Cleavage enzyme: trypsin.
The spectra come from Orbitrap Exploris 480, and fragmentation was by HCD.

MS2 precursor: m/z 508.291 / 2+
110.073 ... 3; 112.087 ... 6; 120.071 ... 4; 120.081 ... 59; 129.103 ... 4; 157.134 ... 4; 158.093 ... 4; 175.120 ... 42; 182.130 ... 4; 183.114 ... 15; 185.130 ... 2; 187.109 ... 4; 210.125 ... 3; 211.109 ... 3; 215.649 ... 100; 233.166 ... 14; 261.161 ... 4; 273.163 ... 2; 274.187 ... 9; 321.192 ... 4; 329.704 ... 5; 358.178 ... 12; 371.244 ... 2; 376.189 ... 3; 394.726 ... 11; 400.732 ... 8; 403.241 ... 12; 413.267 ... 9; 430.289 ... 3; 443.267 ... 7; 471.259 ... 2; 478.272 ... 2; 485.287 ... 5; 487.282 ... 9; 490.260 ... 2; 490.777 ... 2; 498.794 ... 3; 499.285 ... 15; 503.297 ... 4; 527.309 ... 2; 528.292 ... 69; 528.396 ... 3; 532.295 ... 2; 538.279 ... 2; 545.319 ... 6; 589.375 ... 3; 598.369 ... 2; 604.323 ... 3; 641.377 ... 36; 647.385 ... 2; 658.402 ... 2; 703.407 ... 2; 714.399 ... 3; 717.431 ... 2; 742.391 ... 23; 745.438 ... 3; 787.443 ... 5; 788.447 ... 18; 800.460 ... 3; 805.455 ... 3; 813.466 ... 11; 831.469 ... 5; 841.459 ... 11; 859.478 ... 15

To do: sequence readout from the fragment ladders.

Taking the precursor at m/z 508.291 with its charge of 2+, we get a neutral mass of 1014.567 Da.

y ladder, starting at 19.018 for water plus a proton, read from the C-terminus:
y1 175.120: +156.102 = R
y2 274.187: +99.067 = V
y3 430.289: +156.102 = R
y4 545.319: +115.030 = D
y5 658.402: +113.083 = L/I
Subtracting the last y ion from MH+: 357.17 = a gap of unknown composition

The b ions, taken from the N-terminus, build up from a proton (1.007):
b? 211.109: +210.102 = a gap of unknown composition
b? 358.178: +147.069 = F
b? 471.259: +113.081 = L/I
b? 742.391: +271.132 = maybe D + R; order not shown
b? 841.459: +99.068 = V
Going from the last b ion to the whole peptide (MH+ minus water): 156.11 = R

Together the steps give [gap 210.102]FLDRVR, with each open stretch written as its mass. Read L as L or I.

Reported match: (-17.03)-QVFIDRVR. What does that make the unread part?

(-17.03)-QV accounts for the 210.102 gap (calc. 210.100).
Total: 1014.561 Da calculated, 1014.567 Da from the precursor.

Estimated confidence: secure
Identified fragments:
y1	175.120
y2	274.187
y3	430.289
y4	545.319
y4++	273.163
y5	658.402
y5++	329.704
y6++	403.241
b2	211.109
b3	358.178
b4	471.259
b6	742.391
b7	841.459
y1-NH3	158.093
y3-NH3	413.267
y4-H2O	527.309
y4-NH3	528.292
y5-NH3	641.377
y5-NH3++	321.192
y6-NH3	788.447
y6-NH3++	394.726
a2	183.114
a4	443.267
a6	714.399
a7	813.466
precursor-H2O++	499.285
internal-FI-CO	233.166
internal-FI	261.161
internal-FID	376.189
imm R-NH3	112.087
imm F	120.081